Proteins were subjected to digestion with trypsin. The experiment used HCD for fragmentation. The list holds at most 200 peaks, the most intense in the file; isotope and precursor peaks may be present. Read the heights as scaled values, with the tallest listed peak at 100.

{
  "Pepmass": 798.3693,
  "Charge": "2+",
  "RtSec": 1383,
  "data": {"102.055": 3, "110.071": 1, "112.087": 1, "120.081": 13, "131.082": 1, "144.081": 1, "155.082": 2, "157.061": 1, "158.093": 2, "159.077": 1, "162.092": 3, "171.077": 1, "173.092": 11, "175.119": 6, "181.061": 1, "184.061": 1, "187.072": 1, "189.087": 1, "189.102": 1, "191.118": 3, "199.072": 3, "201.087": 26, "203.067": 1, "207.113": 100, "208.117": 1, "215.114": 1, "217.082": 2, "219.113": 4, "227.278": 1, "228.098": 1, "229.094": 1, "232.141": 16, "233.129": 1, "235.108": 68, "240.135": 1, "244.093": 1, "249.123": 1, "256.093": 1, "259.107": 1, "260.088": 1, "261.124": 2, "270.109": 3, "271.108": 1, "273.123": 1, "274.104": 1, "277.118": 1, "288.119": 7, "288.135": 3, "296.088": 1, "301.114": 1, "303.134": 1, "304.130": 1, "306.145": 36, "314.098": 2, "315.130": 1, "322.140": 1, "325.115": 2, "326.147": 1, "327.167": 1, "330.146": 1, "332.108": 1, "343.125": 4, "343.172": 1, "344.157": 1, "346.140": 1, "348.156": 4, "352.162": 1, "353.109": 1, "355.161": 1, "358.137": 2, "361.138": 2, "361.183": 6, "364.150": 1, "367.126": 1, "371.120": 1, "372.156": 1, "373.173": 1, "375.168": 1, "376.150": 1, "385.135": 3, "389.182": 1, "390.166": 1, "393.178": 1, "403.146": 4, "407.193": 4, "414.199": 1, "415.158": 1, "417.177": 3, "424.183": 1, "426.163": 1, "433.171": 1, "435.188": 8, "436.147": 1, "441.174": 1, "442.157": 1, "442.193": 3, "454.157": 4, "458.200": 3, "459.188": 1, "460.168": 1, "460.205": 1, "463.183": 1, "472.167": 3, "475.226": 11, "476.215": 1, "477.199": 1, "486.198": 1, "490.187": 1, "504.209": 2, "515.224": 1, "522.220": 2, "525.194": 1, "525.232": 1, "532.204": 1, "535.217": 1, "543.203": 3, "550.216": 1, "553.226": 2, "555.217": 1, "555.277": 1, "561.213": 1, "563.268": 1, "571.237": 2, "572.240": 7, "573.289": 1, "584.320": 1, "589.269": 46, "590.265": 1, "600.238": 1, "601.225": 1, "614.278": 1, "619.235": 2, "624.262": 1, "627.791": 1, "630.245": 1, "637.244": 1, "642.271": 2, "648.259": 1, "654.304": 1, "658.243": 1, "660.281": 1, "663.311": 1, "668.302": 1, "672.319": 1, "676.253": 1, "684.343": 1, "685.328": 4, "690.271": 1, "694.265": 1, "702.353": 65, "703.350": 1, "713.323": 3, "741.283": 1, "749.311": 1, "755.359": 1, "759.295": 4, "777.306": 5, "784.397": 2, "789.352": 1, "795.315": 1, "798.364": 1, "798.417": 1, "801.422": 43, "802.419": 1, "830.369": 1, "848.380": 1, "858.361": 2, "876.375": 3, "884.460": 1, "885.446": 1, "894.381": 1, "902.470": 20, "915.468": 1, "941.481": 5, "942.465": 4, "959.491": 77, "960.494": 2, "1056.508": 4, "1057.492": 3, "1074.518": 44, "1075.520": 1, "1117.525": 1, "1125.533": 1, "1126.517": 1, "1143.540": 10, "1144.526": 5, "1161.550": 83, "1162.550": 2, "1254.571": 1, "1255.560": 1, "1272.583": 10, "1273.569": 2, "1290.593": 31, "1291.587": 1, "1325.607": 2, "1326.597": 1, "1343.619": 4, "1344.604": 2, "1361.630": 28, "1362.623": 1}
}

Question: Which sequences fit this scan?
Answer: SFAESDGTVINNEGR 0.99

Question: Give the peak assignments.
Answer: 102.055 = imm E; 112.087 = imm R-NH3; 120.081 = imm F; 131.082 = internal GT-CO; 158.093 = y1-NH3; 159.077 = internal GT; 173.092 = internal AE-CO; 175.119 = y1; 187.072 = internal EG; 189.087 = internal ES-CO; 191.118 = internal FA-CO; 199.072 = internal ES-H2O; 201.087 = internal AE; 203.067 = internal SD; 207.113 = a2; 208.117 = a2 13C; 215.114 = y2-NH3; 217.082 = internal ES; 219.113 = internal FA; 229.094 = internal NN; 232.141 = y2; 235.108 = b2; 244.093 = internal NE; 256.093 = internal DGT-H2O; 260.088 = internal SDG; 270.109 = internal AES-H2O; 274.104 = internal DGT; 288.119 = internal AES; 288.135 = b3-H2O; 301.114 = internal NEG; 306.145 = b3; 314.098 = internal ESD-H2O; 330.146 = internal FAE-H2O; 332.108 = internal ESD; 343.172 = y3-H2O; 344.157 = y3-NH3; 348.156 = internal FAE; 358.137 = internal NNE; 361.138 = internal SDGT; 361.183 = y3; 373.173 = internal DGTV; 403.146 = internal AESD; 407.193 = a4; 415.158 = internal NNEG; 417.177 = b4-H2O; 435.188 = b4; 458.200 = y4-NH3; 475.226 = y4; 504.209 = b5-H2O; 522.220 = b5; 572.240 = y5-NH3; 589.269 = y5; 619.235 = b6-H2O; 637.244 = b6; 672.319 = y13-H2O(2+); 676.253 = b7-H2O; 684.343 = y6-H2O; 685.328 = y6-NH3; 694.265 = b7; 702.353 = y6; 703.350 = y6 13C; 777.306 = b8-H2O; 784.397 = y7-NH3; 795.315 = b8; 798.364 = precursor(2+); 801.422 = y7; 802.419 = y7 13C; 876.375 = b9-H2O; 884.460 = y8-H2O; 885.446 = y8-NH3; 894.381 = b9; 902.470 = y8; 941.481 = y9-H2O; 942.465 = y9-NH3; 959.491 = y9; 960.494 = y9 13C; 1056.508 = y10-H2O; 1057.492 = y10-NH3; 1074.518 = y10; 1075.520 = y10 13C; 1143.540 = y11-H2O; 1144.526 = y11-NH3; 1161.550 = y11; 1162.550 = y11 13C; 1272.583 = y12-H2O; 1273.569 = y12-NH3; 1290.593 = y12; 1291.587 = y12 13C; 1343.619 = y13-H2O; 1344.604 = y13-NH3; 1361.630 = y13; 1362.623 = y13 13C

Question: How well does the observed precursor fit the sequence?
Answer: From the calculated m/z, 798.3684, an error of +1.1 ppm follows.